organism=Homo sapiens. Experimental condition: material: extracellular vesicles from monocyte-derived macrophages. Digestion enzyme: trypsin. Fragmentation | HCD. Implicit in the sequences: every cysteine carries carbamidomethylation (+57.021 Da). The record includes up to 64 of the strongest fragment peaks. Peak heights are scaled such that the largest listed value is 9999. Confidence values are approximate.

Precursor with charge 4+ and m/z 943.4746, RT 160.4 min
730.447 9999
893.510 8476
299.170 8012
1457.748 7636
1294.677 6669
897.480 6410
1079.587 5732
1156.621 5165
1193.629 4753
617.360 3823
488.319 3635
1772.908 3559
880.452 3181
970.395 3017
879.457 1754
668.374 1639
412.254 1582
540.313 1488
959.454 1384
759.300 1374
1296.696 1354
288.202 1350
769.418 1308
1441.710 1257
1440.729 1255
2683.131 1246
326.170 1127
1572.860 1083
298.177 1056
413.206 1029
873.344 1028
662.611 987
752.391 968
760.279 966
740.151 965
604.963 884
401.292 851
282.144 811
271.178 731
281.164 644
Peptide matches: {"NALLQQTQPLDSCGEQTITTLYTNWYLESLLR picked at isotope +1": 0.90}
Modifications: only the fixed ones
Chemical formula: C166H261N43O55S
Monoisotopic mass: 3768.8669 Da
Cleavages seen: 17 of 31
Organism: Homo sapiens
Peak labels:
ion	m/z
y6	730.447
y7	893.510
b3	299.170
y11	1457.748
y10	1294.677
b8	897.480
y8	1079.587
y9	1193.629
y5	617.360
y4	488.319
y14	1772.908
b8-NH3	880.452
b8-H2O	879.457
b6	668.374
b4	412.254
b5	540.313
y2	288.202
b7	769.418
y11-NH3	1440.729
PLD internal	326.170
PLDS internal	413.206
b7-NH3	752.391
y3	401.292
b3-NH3	282.144
a3	271.178
b3-H2O	281.164